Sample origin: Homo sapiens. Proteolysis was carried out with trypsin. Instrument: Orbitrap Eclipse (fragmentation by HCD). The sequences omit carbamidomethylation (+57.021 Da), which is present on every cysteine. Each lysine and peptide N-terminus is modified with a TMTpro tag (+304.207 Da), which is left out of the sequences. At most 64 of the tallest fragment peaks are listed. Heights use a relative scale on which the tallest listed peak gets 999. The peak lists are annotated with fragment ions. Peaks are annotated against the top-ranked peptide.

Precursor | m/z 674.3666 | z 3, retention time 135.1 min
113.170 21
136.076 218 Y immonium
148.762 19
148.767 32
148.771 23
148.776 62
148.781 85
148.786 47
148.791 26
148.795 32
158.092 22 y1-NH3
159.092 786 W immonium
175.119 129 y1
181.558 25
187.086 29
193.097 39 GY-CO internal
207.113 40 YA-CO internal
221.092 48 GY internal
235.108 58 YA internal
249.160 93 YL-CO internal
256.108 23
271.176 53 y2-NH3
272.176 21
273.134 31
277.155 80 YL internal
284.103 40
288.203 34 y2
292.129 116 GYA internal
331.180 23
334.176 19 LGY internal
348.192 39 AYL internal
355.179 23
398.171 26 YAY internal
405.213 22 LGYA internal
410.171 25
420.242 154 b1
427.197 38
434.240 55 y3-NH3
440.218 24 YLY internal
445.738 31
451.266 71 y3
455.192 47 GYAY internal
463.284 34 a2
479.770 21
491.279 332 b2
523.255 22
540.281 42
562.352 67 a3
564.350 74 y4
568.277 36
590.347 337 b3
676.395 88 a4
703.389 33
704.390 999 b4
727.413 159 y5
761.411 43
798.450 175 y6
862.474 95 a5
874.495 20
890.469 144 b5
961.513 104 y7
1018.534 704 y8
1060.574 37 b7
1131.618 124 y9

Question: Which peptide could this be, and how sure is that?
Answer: DAVNWLGYAYLYIR
Confidence in the match: confident, 99%

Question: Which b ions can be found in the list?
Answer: b1, b2, b3, b4, b5 and b7.